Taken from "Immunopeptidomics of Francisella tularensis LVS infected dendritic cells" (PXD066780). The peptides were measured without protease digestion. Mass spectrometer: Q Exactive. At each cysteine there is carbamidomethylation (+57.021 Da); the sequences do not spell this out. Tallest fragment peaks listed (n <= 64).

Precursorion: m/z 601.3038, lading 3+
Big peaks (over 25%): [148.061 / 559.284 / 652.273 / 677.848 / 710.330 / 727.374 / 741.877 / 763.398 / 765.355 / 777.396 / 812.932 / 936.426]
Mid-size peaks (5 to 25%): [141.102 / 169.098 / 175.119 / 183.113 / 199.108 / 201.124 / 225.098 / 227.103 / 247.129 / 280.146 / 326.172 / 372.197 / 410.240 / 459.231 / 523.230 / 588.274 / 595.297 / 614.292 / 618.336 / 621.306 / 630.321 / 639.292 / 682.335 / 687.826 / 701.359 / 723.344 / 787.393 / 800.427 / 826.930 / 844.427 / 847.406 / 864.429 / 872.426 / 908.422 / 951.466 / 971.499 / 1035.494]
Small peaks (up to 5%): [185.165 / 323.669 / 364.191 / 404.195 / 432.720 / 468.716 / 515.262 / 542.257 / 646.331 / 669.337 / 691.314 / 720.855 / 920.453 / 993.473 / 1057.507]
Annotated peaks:
- 175.119: y1
- 559.284: y5
- 280.146: y5^2+
- 630.321: y6
- 727.374: y7
- 364.191: y7^2+
- 864.429: y8
- 432.720: y8^2+
- 951.466: y9
- 614.292: y11^2+
- 687.826: y12^2+
- 723.344: y13^2+
- 787.393: y14^2+
- 542.257: y5-NH3
- 847.406: y8-NH3
- 410.240: b4-H2O
- 920.453: b8-H2O
- 1057.507: b9-H2O
- 201.124: a2
- 595.297: precursor-H2O^3+
Likeliest peptide: EVKAFFESHPAPSAER
Match probability: 99%
Lower-ranked matches: none
PTMs: none
Monoisotopic mass: 1800.8795 Da
Precursor mass error: +5.6 ppm
Matched intensity: 29%
Backbone bonds with an ion: 10 of 15
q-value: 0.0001
Protein's organism: Mus musculus
Measured neutral mass: 1800.890 Da
Stretches of unproven order: E1-V2, F6-E7, P12-E15